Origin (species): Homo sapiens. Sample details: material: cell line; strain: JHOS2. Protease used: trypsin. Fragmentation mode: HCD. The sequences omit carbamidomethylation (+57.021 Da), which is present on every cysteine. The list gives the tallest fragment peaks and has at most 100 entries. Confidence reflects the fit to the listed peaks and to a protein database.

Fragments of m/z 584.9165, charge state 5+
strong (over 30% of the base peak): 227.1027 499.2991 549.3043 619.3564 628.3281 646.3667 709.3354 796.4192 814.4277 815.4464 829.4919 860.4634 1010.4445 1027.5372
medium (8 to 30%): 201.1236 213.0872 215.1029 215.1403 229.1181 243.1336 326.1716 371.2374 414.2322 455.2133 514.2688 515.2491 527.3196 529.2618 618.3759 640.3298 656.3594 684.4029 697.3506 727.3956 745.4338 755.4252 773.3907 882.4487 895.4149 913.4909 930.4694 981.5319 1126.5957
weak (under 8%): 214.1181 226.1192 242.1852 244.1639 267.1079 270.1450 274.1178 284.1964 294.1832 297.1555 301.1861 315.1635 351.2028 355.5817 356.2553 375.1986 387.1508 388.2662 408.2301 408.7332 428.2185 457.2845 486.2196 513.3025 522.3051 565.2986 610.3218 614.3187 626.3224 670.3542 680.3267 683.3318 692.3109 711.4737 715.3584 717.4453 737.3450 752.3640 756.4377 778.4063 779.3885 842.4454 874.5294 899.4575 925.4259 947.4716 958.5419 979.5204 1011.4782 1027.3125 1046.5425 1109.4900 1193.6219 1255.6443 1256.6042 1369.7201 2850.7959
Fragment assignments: y2 +PK 244.1639 | y3 +G 301.1861 | y4 +R 457.2845 | y6 +NI 684.4029 | y7 +M 815.4464 | y7²⁺ 408.2301 | y8 +D 930.4694 | y9 +P 1027.5372 | y9²⁺ 514.2688 | y10 +V 1126.5957 | y11 +E 1255.6443 | b2 +IK 242.1852 | b4 +GD 414.2322 | b5 +V 513.3025 | b6 +D 628.3281 | b7 +V 727.3956 | b8 +S 814.4277 | b9 +V 913.4909 | b6-H2O 610.3218 | b8-H2O 796.4192 | EGK-H2O internal 297.1555 | EGK internal 315.1635 | VPE internal 326.1716 | GDVD internal 387.1508 | PEVE internal 455.2133 | PEVEGK internal 640.3298 | y7²⁺ iso1 408.7332
Peptide call: IKGDVDVSVPEVEGKLEVPDMNIRGPK
Confidence: confident
Modifications: none | Molecular formula: C127H214N34O42S | Calculated mass: 2919.5376 Da | Precursor mass error: +2.9 ppm | Intensity explained: 34% | Protein match: Neuroblast differentiation-associated protein AHNAK (AHNAK, Q09666) | Position in protein: 2467-2493